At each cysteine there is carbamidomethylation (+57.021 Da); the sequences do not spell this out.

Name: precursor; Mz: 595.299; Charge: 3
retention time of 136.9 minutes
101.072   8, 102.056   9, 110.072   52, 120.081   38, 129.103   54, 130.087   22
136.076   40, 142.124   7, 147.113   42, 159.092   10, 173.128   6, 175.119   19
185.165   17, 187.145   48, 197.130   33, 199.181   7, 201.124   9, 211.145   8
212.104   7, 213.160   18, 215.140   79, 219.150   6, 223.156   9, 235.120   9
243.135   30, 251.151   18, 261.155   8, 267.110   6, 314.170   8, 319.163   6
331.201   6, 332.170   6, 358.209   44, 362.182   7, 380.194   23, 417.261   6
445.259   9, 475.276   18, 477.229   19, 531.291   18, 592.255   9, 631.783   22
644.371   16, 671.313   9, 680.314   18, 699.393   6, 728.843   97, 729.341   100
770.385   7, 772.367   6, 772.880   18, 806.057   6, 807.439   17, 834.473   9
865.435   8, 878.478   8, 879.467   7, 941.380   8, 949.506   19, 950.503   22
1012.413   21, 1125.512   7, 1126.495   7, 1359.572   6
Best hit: ITIPPHLAYGEN(+0.98)GTGDK
Confidence: 0.99
Also possible: none in contention
Monoisotopic mass: 1782.8788 Da | Backbone bonds with an ion: 11 of 16 | From protein: Peptidyl-prolyl cis-trans isomerase FKBP10 (FKBP10, Q96AY3) | Residues: 341-357 | Residues the ladder does not order: I1-T2, Y9-E11, G13-T14, G15-D16
Ions assigned:
102.056  E immonium
110.072  H immonium
129.103  y1-18
130.087  y1-17
136.076  Y immonium
147.113  y1
187.145  a2
197.130  b2-18
211.145  int(IP)
215.140  b2
223.156  int(HL-28)
235.120  int(PH)
251.151  int(HL)
319.163  y3
332.170  int(PPH)
445.259  int(IPPH)
477.229  y5
592.255  y6
631.783  y12^2+
671.313  y13-18^2+
680.314  y13^2+
728.843  y14^2+
729.341  y14^2+ M+1
941.380  y9
1012.413  y10
1125.512  y11

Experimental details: Taxonomy: Homo sapiens. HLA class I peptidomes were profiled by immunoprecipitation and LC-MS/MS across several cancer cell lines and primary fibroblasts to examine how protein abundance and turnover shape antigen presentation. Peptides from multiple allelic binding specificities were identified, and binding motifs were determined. Sample details: material: cells; extract: HLA class I bound peptides (immunoprecipitation); fraction: SCX fraction 2. Fragmentation: HCD.